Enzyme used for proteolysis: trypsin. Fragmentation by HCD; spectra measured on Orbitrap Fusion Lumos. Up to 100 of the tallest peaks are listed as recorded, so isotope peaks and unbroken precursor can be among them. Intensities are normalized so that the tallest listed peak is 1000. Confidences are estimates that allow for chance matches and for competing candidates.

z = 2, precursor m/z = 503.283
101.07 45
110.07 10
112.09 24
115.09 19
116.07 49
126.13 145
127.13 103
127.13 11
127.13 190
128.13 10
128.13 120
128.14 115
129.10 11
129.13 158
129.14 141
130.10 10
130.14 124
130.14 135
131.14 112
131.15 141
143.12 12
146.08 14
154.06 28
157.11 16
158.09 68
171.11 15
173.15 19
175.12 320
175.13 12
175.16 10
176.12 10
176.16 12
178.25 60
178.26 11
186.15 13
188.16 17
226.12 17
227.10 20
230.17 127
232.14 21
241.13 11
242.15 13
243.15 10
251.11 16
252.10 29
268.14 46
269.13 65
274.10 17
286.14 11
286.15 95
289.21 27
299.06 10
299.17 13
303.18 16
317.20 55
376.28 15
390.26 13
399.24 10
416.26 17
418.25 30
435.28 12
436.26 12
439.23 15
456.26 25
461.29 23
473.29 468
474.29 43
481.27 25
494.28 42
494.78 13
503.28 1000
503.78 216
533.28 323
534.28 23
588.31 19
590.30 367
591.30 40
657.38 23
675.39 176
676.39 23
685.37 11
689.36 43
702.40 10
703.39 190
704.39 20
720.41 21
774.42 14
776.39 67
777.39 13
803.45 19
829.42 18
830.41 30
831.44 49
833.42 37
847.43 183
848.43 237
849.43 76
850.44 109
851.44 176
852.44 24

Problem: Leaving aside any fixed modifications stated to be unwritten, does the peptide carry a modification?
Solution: The answer is yes: a TMT 6/10/11-plex tag on the N-terminus.

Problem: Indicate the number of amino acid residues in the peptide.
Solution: 7 residues long.

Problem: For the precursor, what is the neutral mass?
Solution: It is 1004.551 Da, since (m/z − 1.00728) × 2 gives that value.

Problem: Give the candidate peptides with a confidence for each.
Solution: [TMT6plex]-STDGLQR
Reliability: 99%
Competing matches: none found

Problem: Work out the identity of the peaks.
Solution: Imm-Q at 101.07 | Imm-R-NH3 at 112.09 | tag reporter at 126.13 | tag reporter at 127.13 | tag reporter at 127.13 | tag reporter at 127.13 | tag reporter at 128.13 | tag reporter at 128.13 | tag reporter at 128.14 | tag reporter at 129.13 | tag reporter at 129.14 | tag reporter at 130.14 | tag reporter at 130.14 | tag reporter at 131.14 | tag reporter at 131.15 | internal GL-CO at 143.12 | y1-H2O at 157.11 | y1-NH3 at 158.09 | internal GL at 171.11 | y1 at 175.12 | y1 M+1 at 176.12 | whole tag at 230.17 | internal LQ at 242.15 | internal TDG at 274.10 | internal DGL at 286.14 | y2-NH3 at 286.15 | a1 at 289.21 | internal GLQ at 299.17 | y2 at 303.18 | b1 at 317.20 | a2 at 390.26 | y3-NH3 at 399.24 | y3 at 416.26 | b2 at 418.25 | y4-NH3 at 456.26 | y4 at 473.29 | y4 M+1 at 474.29 | precursor-H2O(2+) at 494.28 | precursor-H2O(2+) M+1 at 494.78 | precursor(2+) at 503.28 | precursor(2+) M+1 at 503.78 | b3 at 533.28 | b3 M+1 at 534.28 | y5 at 588.31 | b4 at 590.30 | b4 M+1 at 591.30 | a5 at 675.39 | a5 M+1 at 676.39 | b5-H2O at 685.37 | y6 at 689.36 | b5 at 703.39 | b5 M+1 at 704.39 | a6 at 803.45 | b6 at 831.44

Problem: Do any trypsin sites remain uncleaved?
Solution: No missed cleavages.

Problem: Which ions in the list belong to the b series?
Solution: b1, b2, b3, b4, b5 and b6.

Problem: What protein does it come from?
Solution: ATP synthase subunit beta (atpD, B8FZ34), residues 61 to 67.